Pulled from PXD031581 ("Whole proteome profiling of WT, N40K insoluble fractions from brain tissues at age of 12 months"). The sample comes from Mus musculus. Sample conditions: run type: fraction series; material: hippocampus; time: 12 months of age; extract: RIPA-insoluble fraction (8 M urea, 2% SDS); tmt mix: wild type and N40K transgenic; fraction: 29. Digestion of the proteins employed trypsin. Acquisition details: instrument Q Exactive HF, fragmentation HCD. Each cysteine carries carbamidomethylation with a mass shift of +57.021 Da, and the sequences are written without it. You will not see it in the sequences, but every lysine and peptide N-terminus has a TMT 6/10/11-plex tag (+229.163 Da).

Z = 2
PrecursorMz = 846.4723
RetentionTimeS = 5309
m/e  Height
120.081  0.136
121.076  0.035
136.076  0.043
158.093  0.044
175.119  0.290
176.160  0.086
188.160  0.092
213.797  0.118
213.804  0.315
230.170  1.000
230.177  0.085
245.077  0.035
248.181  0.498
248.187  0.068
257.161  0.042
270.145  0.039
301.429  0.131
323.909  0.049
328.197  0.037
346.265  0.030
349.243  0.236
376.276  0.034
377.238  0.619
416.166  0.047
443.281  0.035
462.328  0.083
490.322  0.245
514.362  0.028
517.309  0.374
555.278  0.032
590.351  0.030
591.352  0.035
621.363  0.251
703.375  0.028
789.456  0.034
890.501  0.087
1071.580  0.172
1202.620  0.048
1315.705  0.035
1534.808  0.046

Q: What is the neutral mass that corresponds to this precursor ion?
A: Computed: 1690.930 Da. Method: (m/z − 1.00728) × 2.

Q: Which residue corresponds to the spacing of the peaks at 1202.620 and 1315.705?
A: Subtraction gives 113.085, which matches the residue mass of leucine or isoleucine (L/I) (113.084).

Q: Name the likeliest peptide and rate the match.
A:
#1 FIMPATVADATAVR 0.99

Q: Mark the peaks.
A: 120.081 imm(F) | 158.093 y1-NH3 | 175.119 y1 | 230.170 intact tag | 257.161 y2-NH3 | 270.145 int(PAT) | 328.197 y3-NH3 | 349.243 a1 | 377.238 b1 | 462.328 a2 | 490.322 b2 | 517.309 y5 | 555.278 int(PATVAD) | 621.363 b3 | 703.375 y7 | 789.456 b5 | 890.501 b6 | 1071.580 y11 | 1202.620 y12 | 1315.705 y13

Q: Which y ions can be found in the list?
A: y1, y5, y7, y11, y12 and y13.